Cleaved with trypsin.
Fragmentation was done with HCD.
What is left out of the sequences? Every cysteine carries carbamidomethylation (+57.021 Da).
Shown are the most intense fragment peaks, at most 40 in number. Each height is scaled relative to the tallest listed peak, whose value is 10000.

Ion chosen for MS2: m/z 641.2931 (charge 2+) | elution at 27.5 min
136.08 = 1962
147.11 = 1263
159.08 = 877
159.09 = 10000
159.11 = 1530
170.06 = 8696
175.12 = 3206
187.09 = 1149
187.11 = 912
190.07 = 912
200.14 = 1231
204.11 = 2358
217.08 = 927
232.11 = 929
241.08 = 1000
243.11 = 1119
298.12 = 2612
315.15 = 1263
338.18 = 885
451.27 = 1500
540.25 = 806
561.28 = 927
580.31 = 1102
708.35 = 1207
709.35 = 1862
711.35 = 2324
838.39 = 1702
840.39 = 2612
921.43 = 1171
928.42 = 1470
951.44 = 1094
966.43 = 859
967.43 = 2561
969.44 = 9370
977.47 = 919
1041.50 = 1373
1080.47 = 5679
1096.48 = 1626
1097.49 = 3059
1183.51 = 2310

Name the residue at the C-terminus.
Arginine, i.e. R.

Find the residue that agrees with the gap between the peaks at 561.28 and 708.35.
Observed difference: 147.07. Matching residue: phenylalanine (F). Residue mass: 147.07.

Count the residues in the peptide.
It has 10 residues.

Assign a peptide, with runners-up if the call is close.
#1 VSEEEFEAWR (prob. 0.99)

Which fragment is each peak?
159.09 is W immonium, 159.11 is a2, 175.12 is y1, 187.11 is b2, 561.28 is y4, 708.35 is y5, 966.43 is y7

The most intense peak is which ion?
m/z 159.09 is assigned as W immonium, that is, the immonium ion of tryptophan.